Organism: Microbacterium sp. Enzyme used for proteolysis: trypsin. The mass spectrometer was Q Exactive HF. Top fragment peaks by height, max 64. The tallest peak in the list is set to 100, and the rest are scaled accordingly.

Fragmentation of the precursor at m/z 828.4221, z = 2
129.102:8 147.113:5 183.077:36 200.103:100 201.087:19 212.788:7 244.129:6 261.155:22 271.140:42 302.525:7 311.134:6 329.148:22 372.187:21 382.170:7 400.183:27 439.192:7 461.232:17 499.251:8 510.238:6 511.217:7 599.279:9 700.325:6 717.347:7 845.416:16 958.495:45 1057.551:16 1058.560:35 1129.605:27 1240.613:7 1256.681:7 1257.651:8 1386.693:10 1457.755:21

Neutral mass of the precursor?
Taking the proton mass 1.00728 off the m/z and then multiplying by 2 gives 1654.830 Da.

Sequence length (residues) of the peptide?
Its length is 15 residues.

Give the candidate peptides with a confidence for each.
AQAEQAVLQQQAENK, confident, 99%

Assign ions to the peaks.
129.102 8 y1-H2O
147.113 5 y1
183.077 36 b2-NH3
200.103 100 b2
201.087 19 internal-AE
212.788 7 n/a
244.129 6 y2-NH3
261.155 22 y2
271.140 42 b3
302.525 7 n/a
311.134 6 internal-QAE-H2O
329.148 22 internal-QAE
372.187 21 y3-H2O
382.170 7 b4-H2O
400.183 27 b4
439.192 7 n/a
461.232 17 y4
499.251 8 n/a
510.238 6 b5-H2O
511.217 7 b5-NH3
599.279 9 b6
700.325 6 y6-NH3
717.347 7 y6
845.416 16 y7
958.495 45 y8
1057.551 16 y9
1058.560 35 n/a
1129.605 27 n/a
1240.613 7 n/a
1256.681 7 n/a
1257.651 8 n/a
1386.693 10 n/a
1457.755 21 n/a

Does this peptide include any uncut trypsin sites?
Zero missed sites.

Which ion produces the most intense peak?
That peak, m/z 200.103, is b2: the first 2 residues (AQ), charge 1+.